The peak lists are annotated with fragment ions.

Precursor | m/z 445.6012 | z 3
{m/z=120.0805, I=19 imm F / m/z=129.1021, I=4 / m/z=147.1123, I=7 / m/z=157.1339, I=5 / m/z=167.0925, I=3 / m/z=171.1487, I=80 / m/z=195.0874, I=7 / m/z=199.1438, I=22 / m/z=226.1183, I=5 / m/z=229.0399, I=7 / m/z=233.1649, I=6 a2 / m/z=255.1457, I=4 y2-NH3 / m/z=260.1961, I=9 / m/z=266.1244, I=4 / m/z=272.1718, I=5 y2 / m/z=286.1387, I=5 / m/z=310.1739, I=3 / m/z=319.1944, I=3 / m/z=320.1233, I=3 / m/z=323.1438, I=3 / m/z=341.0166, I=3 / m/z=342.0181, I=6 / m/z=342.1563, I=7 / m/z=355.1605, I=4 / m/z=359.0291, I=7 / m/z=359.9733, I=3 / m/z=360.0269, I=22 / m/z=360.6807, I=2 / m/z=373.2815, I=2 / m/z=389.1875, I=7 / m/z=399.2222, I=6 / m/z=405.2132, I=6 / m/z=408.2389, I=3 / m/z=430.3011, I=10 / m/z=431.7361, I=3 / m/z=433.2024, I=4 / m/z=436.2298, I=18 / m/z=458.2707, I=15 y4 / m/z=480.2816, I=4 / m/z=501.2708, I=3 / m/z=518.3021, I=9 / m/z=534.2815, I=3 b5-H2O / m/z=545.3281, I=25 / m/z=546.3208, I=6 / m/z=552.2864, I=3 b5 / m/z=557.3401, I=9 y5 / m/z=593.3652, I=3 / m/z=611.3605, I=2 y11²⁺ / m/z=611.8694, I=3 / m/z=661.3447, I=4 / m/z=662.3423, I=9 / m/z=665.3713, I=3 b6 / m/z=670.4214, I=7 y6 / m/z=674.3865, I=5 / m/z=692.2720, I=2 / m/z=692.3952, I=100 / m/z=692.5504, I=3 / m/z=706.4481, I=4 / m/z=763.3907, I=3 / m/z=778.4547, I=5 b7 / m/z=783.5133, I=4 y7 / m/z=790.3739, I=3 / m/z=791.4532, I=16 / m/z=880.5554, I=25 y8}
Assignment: LFGHPLLVSVPR (prob. 99%)
Modified residues: none
Mass error: -3.9 ppm
Intensity explained: 19%
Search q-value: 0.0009
Species: Homo sapiens
Measured neutral mass: 1333.782 Da
Cleavage: one end was not made by the enzyme

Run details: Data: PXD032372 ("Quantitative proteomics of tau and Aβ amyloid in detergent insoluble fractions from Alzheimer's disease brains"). The sample was obtained from Homo sapiens. The digestion used trypsin. Tandem mass spectra were obtained on Orbitrap Eclipse by means of HCD fragmentation.